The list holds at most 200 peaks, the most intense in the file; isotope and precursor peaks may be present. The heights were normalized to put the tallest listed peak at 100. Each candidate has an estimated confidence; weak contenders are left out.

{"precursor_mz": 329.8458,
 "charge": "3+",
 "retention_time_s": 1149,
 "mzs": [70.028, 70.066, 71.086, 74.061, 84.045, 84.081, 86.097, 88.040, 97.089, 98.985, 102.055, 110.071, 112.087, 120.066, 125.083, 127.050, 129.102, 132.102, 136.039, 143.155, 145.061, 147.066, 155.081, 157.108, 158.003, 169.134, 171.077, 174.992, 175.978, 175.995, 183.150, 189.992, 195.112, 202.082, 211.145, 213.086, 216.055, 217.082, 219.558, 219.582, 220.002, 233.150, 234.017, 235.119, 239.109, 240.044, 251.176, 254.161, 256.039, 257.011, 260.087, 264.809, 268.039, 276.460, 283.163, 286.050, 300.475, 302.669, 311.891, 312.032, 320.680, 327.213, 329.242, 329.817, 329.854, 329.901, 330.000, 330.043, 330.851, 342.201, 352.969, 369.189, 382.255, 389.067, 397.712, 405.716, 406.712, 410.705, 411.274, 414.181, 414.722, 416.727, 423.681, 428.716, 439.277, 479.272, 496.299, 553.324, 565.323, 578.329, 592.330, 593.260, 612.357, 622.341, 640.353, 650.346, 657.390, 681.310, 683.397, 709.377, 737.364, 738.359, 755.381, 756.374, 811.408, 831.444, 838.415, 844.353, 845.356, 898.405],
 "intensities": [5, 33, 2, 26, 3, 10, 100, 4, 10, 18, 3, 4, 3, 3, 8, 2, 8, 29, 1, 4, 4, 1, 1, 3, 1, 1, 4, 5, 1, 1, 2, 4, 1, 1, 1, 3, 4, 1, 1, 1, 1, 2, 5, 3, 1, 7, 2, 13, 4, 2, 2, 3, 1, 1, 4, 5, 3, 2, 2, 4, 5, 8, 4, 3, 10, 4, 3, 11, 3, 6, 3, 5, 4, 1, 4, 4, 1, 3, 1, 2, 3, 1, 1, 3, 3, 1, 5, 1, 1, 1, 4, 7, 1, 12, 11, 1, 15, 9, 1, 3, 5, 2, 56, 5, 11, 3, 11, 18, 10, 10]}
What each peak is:
imm(P)	70.066
imm(T)	74.061
imm(K-17)	84.081
imm(L/I)	86.097
imm(D)	88.040
imm(R-17)	112.087
int. GS-18	127.050
y1	132.102
int. GS	145.061
int. GGS	202.082
int. DT	217.082
y2	233.150
b2	254.161
int. SGD	260.087
b6-18(2+)	283.163
b7(2+)	320.680
b8-18(2+)	369.189
b3	382.255
b9(2+)	428.716
b4	439.277
b5-17	479.272
b5	496.299
b6-18	565.323
a7	612.357
b7-18	622.341
b7	640.353
b8-18	737.364
b8	755.381
b9-18	838.415
Likeliest peptide: RPKGGSGDTL
Confidence: near certain
Monoisotopic mass: 986.5145 Da | Explained intensity: 52% | Source protein: E3 ubiquitin-protein ligase TRIM11 (TRIM11, Q96F44) | Protein positions: 456-465 | Protein's organism: Homo sapiens | Precursor neutral mass: 986.516 Da

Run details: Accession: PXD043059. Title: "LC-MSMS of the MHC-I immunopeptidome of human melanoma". Biological source: Homo sapiens. Sample details: extract: MHC class I immunoprecipitated peptides. Prep note: protease digestion skipped. The instrument was orbitrap.